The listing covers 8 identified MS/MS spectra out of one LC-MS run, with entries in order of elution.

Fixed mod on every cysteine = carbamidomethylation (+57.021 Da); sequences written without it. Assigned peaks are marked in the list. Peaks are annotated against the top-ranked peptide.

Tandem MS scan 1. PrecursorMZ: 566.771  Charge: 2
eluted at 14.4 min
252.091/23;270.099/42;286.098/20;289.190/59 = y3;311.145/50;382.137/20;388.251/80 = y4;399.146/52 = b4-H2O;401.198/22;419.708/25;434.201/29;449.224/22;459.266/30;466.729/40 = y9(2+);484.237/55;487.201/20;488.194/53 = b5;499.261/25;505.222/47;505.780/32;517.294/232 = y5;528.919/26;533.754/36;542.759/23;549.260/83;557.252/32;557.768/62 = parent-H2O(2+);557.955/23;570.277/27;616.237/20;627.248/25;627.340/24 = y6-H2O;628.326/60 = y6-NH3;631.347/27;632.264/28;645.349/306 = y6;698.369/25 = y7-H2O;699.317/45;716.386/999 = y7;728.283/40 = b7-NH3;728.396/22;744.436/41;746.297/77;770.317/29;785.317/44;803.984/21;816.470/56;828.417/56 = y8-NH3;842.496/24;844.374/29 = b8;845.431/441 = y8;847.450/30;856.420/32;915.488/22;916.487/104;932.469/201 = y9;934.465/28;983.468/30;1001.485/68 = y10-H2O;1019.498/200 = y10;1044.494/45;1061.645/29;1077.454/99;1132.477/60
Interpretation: [+42.0106]-ASSEAQEVAAK
Estimated probability: 0.99
PTMs: acetylation on the N-terminus
Order taken from the database: A9-K11

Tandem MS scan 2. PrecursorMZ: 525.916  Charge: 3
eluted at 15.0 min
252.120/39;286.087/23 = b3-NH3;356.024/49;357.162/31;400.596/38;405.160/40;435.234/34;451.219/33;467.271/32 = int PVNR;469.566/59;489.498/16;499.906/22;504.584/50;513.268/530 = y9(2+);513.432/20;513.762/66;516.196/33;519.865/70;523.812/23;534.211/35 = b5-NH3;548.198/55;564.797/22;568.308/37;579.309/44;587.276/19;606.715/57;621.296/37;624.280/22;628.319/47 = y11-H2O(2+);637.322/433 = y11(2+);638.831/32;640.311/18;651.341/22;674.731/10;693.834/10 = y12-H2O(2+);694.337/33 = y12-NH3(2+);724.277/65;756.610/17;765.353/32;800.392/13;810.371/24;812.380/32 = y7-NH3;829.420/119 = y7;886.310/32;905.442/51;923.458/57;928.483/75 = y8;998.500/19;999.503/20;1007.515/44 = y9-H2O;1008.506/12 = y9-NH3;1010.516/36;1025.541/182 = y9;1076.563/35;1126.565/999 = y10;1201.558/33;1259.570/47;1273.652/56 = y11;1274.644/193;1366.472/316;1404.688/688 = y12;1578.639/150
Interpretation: GNMFTPVNRPEEGK
Estimated probability: 0.90
PTMs: none
Order taken from the database: G1-N2, N8-K14

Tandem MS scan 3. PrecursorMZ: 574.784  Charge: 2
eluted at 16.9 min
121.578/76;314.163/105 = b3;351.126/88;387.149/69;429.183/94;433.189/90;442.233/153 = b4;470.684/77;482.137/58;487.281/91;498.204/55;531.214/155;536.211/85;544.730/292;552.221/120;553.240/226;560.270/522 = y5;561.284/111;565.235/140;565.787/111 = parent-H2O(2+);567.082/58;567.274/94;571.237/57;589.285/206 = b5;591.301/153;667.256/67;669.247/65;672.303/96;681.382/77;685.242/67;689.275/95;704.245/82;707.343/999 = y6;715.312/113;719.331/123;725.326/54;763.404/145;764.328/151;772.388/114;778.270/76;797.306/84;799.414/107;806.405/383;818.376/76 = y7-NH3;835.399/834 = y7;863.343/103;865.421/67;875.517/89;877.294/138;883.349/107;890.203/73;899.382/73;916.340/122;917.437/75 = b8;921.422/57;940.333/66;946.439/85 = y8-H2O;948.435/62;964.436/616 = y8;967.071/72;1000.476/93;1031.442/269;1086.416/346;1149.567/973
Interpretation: ALEQFEQAGR
Estimated probability: 0.99
PTMs: none
Order taken from the database: A1-L2, E6-A8, G9-R10

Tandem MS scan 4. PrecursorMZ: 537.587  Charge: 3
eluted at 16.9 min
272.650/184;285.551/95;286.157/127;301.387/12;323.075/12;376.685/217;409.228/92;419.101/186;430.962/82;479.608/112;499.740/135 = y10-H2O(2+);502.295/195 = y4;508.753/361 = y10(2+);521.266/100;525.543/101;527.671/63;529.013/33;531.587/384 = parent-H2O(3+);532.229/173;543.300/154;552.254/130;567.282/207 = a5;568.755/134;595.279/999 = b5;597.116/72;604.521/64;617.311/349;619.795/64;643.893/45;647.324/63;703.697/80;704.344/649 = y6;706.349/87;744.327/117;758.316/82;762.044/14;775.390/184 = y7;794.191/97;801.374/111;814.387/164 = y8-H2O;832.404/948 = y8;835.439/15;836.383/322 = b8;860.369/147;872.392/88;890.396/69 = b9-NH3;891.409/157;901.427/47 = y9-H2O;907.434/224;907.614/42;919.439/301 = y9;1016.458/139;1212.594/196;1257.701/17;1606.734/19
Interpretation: EHTLNPSGASDDLVR
Estimated probability: 0.90
PTMs: none
Order taken from the database: E1-N5, S10-D11, D12-R15

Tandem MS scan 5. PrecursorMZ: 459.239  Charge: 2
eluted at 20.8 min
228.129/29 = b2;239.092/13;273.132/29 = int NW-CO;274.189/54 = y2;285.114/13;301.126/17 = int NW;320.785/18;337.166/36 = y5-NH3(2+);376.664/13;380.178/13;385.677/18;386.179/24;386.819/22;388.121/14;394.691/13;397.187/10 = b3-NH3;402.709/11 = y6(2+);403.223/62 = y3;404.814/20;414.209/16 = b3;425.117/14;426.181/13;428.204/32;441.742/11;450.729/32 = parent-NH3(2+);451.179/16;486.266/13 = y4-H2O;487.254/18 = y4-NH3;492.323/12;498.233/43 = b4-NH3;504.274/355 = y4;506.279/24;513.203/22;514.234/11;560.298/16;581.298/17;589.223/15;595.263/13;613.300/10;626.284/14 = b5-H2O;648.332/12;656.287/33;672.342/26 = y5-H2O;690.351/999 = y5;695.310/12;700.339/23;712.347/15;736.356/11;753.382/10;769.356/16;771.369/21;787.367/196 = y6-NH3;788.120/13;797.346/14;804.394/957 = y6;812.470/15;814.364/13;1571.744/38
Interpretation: INWTEVR
Estimated probability: 0.99
PTMs: none
Order taken from the database: V6-R7

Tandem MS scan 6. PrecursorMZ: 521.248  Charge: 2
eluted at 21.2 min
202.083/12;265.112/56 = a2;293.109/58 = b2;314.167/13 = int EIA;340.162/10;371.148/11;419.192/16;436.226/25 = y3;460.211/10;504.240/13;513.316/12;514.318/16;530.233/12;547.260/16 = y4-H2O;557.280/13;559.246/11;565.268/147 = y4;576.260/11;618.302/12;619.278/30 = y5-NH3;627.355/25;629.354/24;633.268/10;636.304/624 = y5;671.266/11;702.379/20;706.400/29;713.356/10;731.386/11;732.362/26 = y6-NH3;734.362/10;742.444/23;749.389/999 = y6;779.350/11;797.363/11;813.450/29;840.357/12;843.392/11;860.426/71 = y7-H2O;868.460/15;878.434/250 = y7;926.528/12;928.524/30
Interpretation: YEIAENFR
Estimated probability: 0.99
PTMs: none
Order taken from the database: N6-R8

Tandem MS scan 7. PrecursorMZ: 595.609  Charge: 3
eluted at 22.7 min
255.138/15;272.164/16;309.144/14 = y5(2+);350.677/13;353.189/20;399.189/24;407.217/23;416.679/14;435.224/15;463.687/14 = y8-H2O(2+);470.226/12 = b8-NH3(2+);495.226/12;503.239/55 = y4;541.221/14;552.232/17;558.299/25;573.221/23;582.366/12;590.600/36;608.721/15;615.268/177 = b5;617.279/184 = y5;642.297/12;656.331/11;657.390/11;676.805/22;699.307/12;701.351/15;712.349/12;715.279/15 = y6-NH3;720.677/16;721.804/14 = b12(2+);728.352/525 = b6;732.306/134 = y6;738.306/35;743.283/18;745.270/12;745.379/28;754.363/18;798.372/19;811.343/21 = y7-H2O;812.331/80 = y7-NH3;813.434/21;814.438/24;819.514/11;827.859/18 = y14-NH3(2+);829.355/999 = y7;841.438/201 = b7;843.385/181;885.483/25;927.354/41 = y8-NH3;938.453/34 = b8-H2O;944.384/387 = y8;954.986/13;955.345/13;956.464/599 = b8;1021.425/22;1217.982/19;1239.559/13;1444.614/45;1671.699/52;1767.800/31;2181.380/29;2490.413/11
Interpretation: IDRDDILDPDNCAPR
Estimated probability: 0.99
PTMs: only the fixed ones
Order taken from the database: I1-D5, A13-R15

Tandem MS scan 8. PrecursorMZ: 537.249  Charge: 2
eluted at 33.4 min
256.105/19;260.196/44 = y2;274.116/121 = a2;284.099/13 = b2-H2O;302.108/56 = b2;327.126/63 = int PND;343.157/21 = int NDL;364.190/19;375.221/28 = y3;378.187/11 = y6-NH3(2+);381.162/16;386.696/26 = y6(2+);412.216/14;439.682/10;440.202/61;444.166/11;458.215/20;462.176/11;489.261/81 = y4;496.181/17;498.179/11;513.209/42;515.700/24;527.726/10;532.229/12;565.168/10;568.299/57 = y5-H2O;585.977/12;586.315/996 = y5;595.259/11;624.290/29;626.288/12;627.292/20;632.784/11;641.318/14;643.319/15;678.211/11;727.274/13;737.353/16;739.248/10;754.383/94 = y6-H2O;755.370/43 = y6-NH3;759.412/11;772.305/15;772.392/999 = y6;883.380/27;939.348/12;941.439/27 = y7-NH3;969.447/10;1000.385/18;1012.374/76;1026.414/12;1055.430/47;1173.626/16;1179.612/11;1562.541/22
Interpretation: DWWPNDLK
Estimated probability: 0.99
PTMs: none
Order taken from the database: D1-W2, L7-K8

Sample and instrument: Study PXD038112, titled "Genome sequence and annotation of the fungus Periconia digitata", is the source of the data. The sample is from Periconia digitata. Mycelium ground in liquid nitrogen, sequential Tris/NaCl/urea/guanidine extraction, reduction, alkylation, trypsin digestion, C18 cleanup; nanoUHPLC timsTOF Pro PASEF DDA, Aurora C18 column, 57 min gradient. Experimental condition: strain: Y3 (CNCM I-4278); material: mycelium. Proteolysis was carried out with trypsin. MS/MS acquired on timsTOF Pro.